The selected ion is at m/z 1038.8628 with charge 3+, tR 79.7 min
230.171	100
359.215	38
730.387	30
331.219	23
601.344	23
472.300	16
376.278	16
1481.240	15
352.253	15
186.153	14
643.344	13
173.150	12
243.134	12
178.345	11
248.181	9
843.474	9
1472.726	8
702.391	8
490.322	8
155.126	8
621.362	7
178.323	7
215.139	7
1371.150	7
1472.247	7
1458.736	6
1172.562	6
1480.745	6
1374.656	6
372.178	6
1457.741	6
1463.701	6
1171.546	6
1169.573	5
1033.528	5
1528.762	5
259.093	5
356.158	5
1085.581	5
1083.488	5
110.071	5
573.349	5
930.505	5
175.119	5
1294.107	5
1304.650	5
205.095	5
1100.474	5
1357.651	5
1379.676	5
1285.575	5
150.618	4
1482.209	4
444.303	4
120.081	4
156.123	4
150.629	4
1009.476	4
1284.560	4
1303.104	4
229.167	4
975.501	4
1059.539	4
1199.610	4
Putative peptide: [TMT6plex]-ELEEISERLEEAGGATSAQIEMNK[TMT6plex] with a sodium ion in place of a proton (+21.982 Da) (unlocalised) (fairly high)
Peak assignments: whole tag 230.171 | a1 331.219 | b1 359.215 | int LEE 372.178 | y1 376.278 | a2 444.303 | b2 472.300 | y2 490.322 | a3 573.349 | b3 601.344 | y3 621.362 | a4 702.391 | b4 730.387 | b5 843.474 | b6 930.505 | b7 1059.539 | y12 1457.741 | y12 isotope 1458.736 | y13 1528.762

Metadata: The biological material was derived from Homo sapiens. The sample: material: lower extremity artery. Proteins were digested with trypsin. Instrument = TripleTOF 5600; fragmentation = HCD.